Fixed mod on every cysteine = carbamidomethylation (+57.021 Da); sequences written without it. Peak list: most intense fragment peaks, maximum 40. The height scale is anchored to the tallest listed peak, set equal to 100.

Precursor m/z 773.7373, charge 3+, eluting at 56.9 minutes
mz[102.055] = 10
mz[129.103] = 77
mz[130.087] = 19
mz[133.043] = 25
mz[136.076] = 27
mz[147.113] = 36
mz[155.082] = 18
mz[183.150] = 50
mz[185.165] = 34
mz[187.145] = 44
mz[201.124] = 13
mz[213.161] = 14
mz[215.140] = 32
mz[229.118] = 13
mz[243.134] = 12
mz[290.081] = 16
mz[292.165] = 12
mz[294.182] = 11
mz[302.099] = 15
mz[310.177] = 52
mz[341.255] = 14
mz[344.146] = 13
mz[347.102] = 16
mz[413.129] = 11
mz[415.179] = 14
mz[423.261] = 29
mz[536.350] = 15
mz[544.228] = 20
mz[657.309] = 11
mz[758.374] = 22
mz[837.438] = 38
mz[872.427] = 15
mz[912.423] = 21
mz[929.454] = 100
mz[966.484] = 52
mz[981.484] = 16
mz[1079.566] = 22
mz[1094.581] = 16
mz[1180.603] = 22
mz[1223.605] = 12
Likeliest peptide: LVCEGANGPITLEADDILYKK
Reliability: tentative, 60%
Observed mass: 2318.190 Da
Ions assigned: {"imm. E": 102.055, "y1-H2O+": 129.103, "y1-NH3+": 130.087, "imm. C(cam)": 133.043, "imm. Y": 136.076, "y1+": 147.113, "a2+": 185.165, "b2+": 213.161, "y9+": 1094.581}

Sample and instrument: Experimental condition: material: cell pellet. Digest: trypsin. Acquisition instrument: Q Exactive.